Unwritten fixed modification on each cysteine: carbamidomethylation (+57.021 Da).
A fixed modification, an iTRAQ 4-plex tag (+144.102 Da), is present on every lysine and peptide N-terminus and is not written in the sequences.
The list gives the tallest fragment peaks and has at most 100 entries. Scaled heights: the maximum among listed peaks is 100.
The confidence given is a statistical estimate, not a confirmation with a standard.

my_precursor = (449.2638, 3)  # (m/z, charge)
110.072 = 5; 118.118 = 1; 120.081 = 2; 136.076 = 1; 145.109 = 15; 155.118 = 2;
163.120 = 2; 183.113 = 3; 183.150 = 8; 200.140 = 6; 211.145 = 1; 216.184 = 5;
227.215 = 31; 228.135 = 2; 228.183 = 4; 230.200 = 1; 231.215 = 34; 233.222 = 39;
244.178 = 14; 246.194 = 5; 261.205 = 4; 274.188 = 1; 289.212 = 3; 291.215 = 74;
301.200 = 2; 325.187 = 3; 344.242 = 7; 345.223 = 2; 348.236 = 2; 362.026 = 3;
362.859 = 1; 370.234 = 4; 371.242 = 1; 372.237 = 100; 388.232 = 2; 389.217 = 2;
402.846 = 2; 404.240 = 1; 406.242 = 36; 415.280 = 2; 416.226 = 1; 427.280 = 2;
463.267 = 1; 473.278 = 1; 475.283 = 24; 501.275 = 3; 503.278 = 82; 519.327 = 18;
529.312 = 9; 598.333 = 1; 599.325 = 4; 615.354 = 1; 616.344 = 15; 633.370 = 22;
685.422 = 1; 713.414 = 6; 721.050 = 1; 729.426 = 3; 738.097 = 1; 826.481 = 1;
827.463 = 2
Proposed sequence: VQMPINLDK
Chance of being right: 99%
Mods: only the fixed ones
Elemental formula: C54[13C]6H104N14[15N]2O16S
Calculated mass: 1344.7679 Da
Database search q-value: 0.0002
Source protein: Adhesin (E8M63_05665, A0A4T9UDA3)
Protein positions: 67-75
Precursor neutral mass: 1344.770 Da
Residues whose order the peaks leave open: P4-I5
Interpreted peaks: 291.215 y1; 406.242 y2; 519.327 y3; 633.370 y4; 244.178 b1; 372.237 b2; 503.278 b3; 713.414 b5; 827.463 b6; 274.188 y1-NH3; 388.232 y2-H2O; 389.217 y2-NH3; 615.354 y4-H2O; 616.344 y4-NH3; 729.426 y5-NH3; 826.481 y6-NH3; 216.184 a1; 344.242 a2; 475.283 a3; 685.422 a5; 183.150 int PI-CO; 200.140 int IN-CO; 211.145 int PI; 228.135 int IN; 325.187 int PIN; 145.109 cleaved tag

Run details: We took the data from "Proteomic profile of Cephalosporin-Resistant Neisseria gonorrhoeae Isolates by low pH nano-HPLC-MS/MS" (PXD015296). Sample from Neisseria gonorrhoeae. Recorded for this sample: material: cells; medium: GC agar; time: 20 h growth; extract: whole-cell lysate, tryptic peptides; itraq channels: reference strain ATCC 49226 (114) and three cephalosporin-resistant clinical isolates (115, 116, 117). The proteins underwent trypsin digestion. Instrument of acquisition: Q Exactive.